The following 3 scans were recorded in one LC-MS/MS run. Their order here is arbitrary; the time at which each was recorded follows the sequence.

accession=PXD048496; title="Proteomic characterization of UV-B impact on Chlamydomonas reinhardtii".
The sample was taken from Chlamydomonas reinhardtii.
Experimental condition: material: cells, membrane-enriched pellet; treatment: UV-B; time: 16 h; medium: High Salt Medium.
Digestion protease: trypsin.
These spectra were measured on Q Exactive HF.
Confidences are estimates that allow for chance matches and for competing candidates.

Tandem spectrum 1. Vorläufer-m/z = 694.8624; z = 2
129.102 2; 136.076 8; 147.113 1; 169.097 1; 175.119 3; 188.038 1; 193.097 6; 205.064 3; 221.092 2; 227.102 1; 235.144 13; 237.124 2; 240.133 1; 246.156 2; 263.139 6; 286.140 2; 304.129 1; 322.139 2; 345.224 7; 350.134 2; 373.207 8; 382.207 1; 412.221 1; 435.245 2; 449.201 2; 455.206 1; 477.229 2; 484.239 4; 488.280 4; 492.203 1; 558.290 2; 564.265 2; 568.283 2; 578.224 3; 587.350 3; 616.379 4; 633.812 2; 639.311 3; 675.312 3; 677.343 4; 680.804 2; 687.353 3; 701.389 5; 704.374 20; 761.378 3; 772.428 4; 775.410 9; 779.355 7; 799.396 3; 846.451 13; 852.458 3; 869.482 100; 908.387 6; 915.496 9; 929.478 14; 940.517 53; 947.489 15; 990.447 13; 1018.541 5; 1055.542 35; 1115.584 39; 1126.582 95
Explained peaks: 175.119 [y(1) +R]; 246.156 [y(2) +A]; 488.280 [y(4) +LE]; 587.350 [y(5) +V]; 701.389 [y(6) +N]; 772.428 [y(7) +A]; 869.482 [y(8) +P]; 435.245 [y(8)(2+)]; 940.517 [y(9) +A]; 1055.542 [y(10) +D]; 1126.582 [y(11) +A]; 263.139 [b(2) +YV]; 449.201 [b(4) +AD]; 852.458 [y(8)-17]; 235.144 [a(2)]; 169.097 [int(AP)]; 240.133 [int(APA)]; 286.140 [int(VAD)]; 382.207 [int(PANV)]; 136.076 [Y immonium]
Hits:
  YVADAPANVLEAR, 99%
Recorded at 29.7 min

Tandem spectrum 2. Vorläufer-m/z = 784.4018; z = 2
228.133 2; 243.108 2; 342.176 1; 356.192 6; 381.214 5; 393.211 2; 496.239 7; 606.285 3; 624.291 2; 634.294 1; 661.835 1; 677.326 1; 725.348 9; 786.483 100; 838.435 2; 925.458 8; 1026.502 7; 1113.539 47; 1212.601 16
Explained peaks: 381.214 [y(3) +SFK]; 496.239 [y(4) +N[+0.9840]]; 624.291 [y(5) +Q]; 725.348 [y(6) +T]; 838.435 [y(7) +L]; 925.458 [y(8) +S]; 1026.502 [y(9) +T]; 1113.539 [y(10) +S]; 1212.601 [y(11) +V]; 228.133 [b(2) +LN]; 356.192 [b(3) +Q]; 606.285 [y(5)-18]; 661.835 [y(12)-18(2+)]; 243.108 [int(NQ)]; 342.176 [int(NQV)]
Hits:
  LNQVSTSLTQN[+0.9840]SFK, 98%
Recorded at 23.9 min

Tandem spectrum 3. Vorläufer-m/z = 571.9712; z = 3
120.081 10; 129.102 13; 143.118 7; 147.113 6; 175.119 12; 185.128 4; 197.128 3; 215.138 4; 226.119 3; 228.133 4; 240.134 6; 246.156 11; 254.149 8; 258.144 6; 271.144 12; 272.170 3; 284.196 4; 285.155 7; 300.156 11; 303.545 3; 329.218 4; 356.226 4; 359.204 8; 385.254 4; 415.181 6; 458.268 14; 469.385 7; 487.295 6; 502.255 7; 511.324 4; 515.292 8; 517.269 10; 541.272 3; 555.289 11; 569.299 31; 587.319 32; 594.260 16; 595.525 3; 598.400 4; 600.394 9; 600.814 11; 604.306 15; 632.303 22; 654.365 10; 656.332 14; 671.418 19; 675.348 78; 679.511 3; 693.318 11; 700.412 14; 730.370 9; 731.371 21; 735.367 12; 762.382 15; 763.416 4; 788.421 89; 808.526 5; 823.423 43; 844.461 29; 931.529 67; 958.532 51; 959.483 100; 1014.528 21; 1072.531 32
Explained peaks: 175.119 [y(1) +R]; 272.170 [y(2) +P]; 359.204 [y(3) +S]; 458.268 [y(4) +V]; 587.319 [y(5) +T[+27.9949]]; 700.412 [y(6) +I]; 1072.531 [y(9) +EEN]; 600.814 [y(10)(2+) +K]; 1014.528 [b(9)]; 569.299 [y(5)-18]; 285.155 [y(5)-18(2+)]; 656.332 [y(11)-18(2+)]; 254.149 [b(3)-18]; 555.289 [b(10)-18(2+)]
Hits:
  GTLLEKEENIT[+27.9949]VSPR, 90%
Recorded at 27.6 min